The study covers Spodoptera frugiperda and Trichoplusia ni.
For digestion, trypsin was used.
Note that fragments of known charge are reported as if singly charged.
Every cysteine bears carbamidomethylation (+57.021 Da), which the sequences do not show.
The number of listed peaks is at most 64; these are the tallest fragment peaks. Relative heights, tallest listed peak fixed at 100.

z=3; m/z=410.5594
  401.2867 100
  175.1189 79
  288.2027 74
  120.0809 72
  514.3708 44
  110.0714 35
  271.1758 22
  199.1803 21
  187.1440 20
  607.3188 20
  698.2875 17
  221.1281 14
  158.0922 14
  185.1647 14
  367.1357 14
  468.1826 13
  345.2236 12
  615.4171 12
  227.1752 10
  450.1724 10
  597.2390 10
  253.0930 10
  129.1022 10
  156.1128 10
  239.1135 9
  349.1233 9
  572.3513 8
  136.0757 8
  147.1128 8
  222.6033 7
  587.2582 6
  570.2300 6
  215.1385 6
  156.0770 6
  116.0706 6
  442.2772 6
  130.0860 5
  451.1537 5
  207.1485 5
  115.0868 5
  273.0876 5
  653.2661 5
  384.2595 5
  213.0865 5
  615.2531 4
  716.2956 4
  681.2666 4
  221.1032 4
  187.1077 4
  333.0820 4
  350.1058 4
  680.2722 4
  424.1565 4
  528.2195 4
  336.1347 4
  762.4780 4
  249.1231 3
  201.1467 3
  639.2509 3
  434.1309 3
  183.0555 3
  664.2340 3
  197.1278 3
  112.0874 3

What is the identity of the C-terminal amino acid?
Residue: arginine (R).

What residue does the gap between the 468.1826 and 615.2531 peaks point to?
With a residue mass of 147.0684, phenylalanine (F) matches the gap of 147.0705.

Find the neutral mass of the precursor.
1228.656 Da, the result of (m/z minus 1.00728) times 3.

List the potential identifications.
NDHTFTLILR [0.99]

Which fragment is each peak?
110.0714 Imm-H, 112.0874 Imm-R-NH3, 120.0809 Imm-F, 158.0922 y1-NH3, 175.1189 y1, 187.1440 int. TL-CO, 197.1278 int. TL-H2O, 199.1803 int. LI-CO, 201.1467 y3(2+), 215.1385 int. TL, 221.1032 int. HT-H2O, 221.1281 int. TF-CO, 227.1752 int. LI, 239.1135 int. HT, 249.1231 int. TF, 253.0930 int. DH, 271.1758 y2-NH3, 288.2027 y2, 349.1233 b3-H2O, 350.1058 b3-NH3, 367.1357 b3, 384.2595 y3-NH3, 401.2867 y3, 450.1724 b4-H2O, 451.1537 b4-NH3, 468.1826 b4, 514.3708 y4, 587.2582 a5, 597.2390 b5-H2O, 615.2531 b5, 615.4171 y5, 698.2875 b6-H2O, 716.2956 b6